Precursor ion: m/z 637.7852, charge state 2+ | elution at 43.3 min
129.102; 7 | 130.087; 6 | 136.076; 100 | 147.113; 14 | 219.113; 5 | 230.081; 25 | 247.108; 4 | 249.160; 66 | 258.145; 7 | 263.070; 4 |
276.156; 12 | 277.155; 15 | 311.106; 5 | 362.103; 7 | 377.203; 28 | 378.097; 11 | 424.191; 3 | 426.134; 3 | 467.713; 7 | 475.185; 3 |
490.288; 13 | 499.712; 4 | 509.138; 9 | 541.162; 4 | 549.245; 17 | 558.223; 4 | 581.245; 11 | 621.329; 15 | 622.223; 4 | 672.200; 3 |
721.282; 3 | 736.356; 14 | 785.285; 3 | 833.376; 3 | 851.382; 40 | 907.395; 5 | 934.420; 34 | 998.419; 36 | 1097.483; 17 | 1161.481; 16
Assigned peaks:
- immonium Y, 136.076
- a2, 249.160
- y7, 851.382
- y8, 998.419
- y8-CH4SO, 934.420
- y3, 377.203
- y9-CH4SO, 1097.483
- y9-CH4SO²⁺, 549.245
- y9, 1161.481
- b2, 277.155
- y5, 621.329
- y1, 147.113
- y6, 736.356
- y4, 490.288
- y2, 276.156
- y9²⁺, 581.245
- internal M[Oxidation]DD, 378.097
- internal M[Oxidation]DDM, 509.138
- y1-H2O, 129.102
- y8-CH4SO²⁺, 467.713
- y2-H2O, 258.145
- internal DDM, 362.103
- y1-NH3, 130.087
- internal YM[Oxidation], 311.106
- internal YM[Oxidation]DD, 541.162
- y8²⁺, 499.712
- internal M[Oxidation]D, 263.070
- b3, 424.191
- internal DDML, 475.185
- internal YM[Oxidation]D, 426.134
- b6, 785.285
- y7-H2O, 833.376
Proposed sequence: IYM[Oxidation]DDMLTEK (near certain, 99%)
Calculated mass: 1273.5570 Da; Precursor mass error: -0.9 ppm; Intensity explained: 91%; Cleavages seen: 9 of 9; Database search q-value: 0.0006; From protein: Merozoite surface protein MSA180 (PF3D7_1014100, Q8IJQ4); Specificity: one end was not made by the enzyme; Residues the ladder does not order: none

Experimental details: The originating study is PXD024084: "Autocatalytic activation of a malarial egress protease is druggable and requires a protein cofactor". Source organism: Plasmodium falciparum 3D7. The sample: material: schizonts (in human erythrocytes); extract: anti-HA immunoprecipitate, SDS-PAGE gel band; fraction: gel band I. The enzyme used for digestion was trypsin. Spectra were recorded on Orbitrap Fusion Lumos using HCD fragmentation.